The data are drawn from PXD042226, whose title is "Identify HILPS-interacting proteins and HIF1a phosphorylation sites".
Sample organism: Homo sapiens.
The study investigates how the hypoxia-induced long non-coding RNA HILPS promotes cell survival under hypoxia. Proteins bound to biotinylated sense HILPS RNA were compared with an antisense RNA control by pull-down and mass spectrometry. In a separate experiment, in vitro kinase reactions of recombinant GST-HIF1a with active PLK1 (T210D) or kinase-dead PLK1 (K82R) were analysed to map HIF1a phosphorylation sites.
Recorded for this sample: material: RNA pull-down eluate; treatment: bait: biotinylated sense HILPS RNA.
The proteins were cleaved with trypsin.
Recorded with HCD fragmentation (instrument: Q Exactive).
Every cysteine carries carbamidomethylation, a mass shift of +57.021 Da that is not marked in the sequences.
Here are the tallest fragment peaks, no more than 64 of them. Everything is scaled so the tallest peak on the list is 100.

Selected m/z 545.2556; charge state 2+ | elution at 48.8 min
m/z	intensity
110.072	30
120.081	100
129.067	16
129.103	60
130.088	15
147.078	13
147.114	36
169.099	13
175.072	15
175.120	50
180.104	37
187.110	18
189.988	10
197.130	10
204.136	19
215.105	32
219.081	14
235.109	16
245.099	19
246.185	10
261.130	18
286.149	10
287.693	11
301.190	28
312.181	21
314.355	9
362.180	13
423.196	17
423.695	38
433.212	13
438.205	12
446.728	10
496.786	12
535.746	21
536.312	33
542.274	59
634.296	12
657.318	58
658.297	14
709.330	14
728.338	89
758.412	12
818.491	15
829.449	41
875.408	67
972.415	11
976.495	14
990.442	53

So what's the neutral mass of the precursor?
By the relation M = (m/z − 1.00728) × 2, M is 1088.497 Da.

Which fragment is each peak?
y1 +R: 175.120
y2 +H: 312.181
y4 +TE: 542.274
y6 +AD: 728.338
y7 +F: 875.408
y7++: 438.205
y8 +D: 990.442
b2 +VD: 215.105
b4 +FA: 433.212
a2: 187.110
Imm-H: 110.072
Imm-F: 120.081

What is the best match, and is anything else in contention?
1) VDFADTEHR, 0.99

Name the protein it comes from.
RNA-binding protein 15 (RBM15, Q96T37), residues 524 to 532.

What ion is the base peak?
Ion: Imm-F. m/z: 120.081. Corresponds to the immonium ion of phenylalanine.

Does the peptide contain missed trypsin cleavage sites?
No missed sites.

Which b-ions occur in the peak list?
b2 and b4.